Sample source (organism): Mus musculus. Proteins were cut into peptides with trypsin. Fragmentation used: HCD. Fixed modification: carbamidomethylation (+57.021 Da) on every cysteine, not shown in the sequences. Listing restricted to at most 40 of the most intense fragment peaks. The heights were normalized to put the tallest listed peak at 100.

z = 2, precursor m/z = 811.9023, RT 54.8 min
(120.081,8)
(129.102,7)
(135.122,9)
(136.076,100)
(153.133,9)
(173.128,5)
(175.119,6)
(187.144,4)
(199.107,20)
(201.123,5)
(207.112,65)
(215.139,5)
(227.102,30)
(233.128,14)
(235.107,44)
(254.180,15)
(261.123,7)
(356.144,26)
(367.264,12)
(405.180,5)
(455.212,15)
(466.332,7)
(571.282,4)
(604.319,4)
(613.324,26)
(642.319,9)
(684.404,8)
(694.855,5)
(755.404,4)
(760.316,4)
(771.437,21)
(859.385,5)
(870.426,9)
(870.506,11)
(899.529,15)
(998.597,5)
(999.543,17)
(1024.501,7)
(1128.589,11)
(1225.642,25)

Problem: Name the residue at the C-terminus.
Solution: Lysine, i.e. K.

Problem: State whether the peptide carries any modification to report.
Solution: Yes, record a heavy SILAC label on K14.

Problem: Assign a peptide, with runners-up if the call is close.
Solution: SFYPEEVSSMVLTK[Label:13C(6)]
Confidence in the match: 0.90
Other possibilities: none close

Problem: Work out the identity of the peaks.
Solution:
* 120.081 = F immonium
* 135.122 = y1-H2O
* 136.076 = Y immonium
* 153.133 = y1
* 187.144 = int LT-CO
* 199.107 = int PE-CO
* 207.112 = a2
* 215.139 = int LT
* 227.102 = int PE
* 233.128 = int YP-CO
* 235.107 = b2
* 254.180 = y2
* 261.123 = int YP
* 356.144 = int PEE
* 367.264 = y3
* 405.180 = int VSSM
* 455.212 = int PEEV
* 466.332 = y4
* 604.319 = y11-H2O++
* 613.324 = y11++
* 684.404 = y6
* 694.855 = y12++
* 771.437 = y7
* 870.506 = y8
* 999.543 = y9
* 1128.589 = y10
* 1225.642 = y11